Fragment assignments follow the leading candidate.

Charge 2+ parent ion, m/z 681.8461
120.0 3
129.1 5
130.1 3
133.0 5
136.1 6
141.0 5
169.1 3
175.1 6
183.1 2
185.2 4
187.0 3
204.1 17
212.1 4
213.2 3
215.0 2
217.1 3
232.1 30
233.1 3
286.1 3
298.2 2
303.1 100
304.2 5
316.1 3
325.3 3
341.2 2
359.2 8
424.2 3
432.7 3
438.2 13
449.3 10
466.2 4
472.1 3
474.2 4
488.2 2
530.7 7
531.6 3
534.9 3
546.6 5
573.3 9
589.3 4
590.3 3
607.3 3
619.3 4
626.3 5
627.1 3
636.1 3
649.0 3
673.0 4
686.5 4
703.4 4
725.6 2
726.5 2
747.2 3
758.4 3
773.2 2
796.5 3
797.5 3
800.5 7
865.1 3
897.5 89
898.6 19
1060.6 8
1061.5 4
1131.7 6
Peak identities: 175.1 y(1) | 359.2 y(3) | 474.2 y(4) | 573.3 y(5) | 686.5 y(6) | 800.5 y(7) | 897.5 y(8) | 449.3 y(8)²⁺ | 1060.6 y(9) | 1131.7 y(10) | 232.1 b(2) | 303.1 b(3) | 466.2 b(4) | 341.2 y(3)-H2O | 133.0 a(1) | 204.1 a(2) | 438.2 a(4) | 136.1 Y immonium | 898.6 y(8) isotope | 1061.5 y(9) isotope
Match: C[+57.0215]AAYPNIVDAIR (confidence 99%)
Modifications: carbamidomethylation on C1 | Elemental formula: C59H95N17O18S | Calculated mass: 1361.6762 Da | Matched intensity: 71% | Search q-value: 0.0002 | Observed mass: 1361.678 Da | Order taken from the database: C1-A2, A10-I11

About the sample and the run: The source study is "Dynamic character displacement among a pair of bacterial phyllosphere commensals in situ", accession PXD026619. Species listed for the study: Rhizobium sp. Leaf68 and Sphingomonas sp. Leaf257. Two leaf commensal bacteria, Sphingomonas Leaf257 and Rhizobium Leaf68, were recovered from Arabidopsis phyllosphere after mono- or co-colonization and their proteomes compared. Growth on agar served as a reference to in planta conditions. The aim was to test whether co-occurrence shifts proteome allocation. Digestion: trypsin. Fragment spectra were generated by HCD and measured on Orbitrap Fusion. Low-resolution MS/MS; allow 0.5 m/z on fragment masses.